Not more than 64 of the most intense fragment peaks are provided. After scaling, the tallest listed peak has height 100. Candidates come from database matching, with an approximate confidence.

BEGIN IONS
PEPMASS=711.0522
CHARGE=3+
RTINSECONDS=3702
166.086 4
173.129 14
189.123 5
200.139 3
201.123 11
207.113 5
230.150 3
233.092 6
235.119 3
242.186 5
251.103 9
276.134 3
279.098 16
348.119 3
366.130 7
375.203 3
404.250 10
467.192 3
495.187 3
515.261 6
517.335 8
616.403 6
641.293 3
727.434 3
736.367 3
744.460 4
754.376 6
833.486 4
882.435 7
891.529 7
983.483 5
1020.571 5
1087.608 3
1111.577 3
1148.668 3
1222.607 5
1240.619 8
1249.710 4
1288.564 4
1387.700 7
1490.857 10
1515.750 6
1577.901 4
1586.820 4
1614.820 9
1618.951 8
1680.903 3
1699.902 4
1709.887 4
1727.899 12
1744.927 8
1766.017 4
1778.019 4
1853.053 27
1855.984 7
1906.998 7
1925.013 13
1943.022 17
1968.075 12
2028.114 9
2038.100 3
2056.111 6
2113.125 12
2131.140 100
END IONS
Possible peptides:
* YDSFKLQTKEFQVLKSLG - very strong
Modifications: none | Calculated mass: 2130.1361 Da | Explained intensity: 85% | Cleavages seen: 17 of 17 | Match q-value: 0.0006 | Protein: Beta-galactoside alpha-2,6-sialyltransferase 1 (ST6GAL1, P15907) | Species: Homo sapiens | Measured neutral mass: 2130.135 Da
Annotation: int. SL-CO 173.13; y2 189.12; int. SL 201.12; int. TK 230.15; int. KL 242.19; a2 251.10; int. FQ 276.13; b2 279.10; b3-H2O 348.12; b3 366.13; int. FQV 375.20; y4 404.25; b4-H2O 495.19; y5 517.34; y6 616.40; b5 641.29; y7-NH3 727.43; b6-H2O 736.37; y7 744.46; b6 754.38; b7 882.44; y8 891.53; b8 983.48; y9 1020.57; b9 1111.58; y10 1148.67; b10-H2O 1222.61; b10 1240.62; y11 1249.71; b11 1387.70; y13 1490.86; b12 1515.75; a13 1586.82; b13 1614.82; y14 1618.95; a14 1699.90; b14-H2O 1709.89; b14 1727.90; y15 1766.02; y16 1853.05; b15 1855.98; b16-H2O 1925.01; b16 1943.02; y17 1968.08; a17 2028.11; b17-H2O 2038.10; b17 2056.11; parent 2131.14

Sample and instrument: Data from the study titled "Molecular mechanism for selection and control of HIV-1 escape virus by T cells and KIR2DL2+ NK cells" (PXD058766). The study covers Homo sapiens and Human immunodeficiency virus 1. Recorded for this sample: strain: CD4.221-C*12:02; material: B lymphoblastoid cells; treatment: HIV-1 NL4-3 PolV472A infection; genotype: virus Pol V472A mutant; time: 3 days post infection; extract: HLA class I peptides (W6/32 immunoprecipitation); fraction: even fraction pool. Take into account that no protease digestion was applied to these peptides. Mass spectrometer: Q Exactive HF.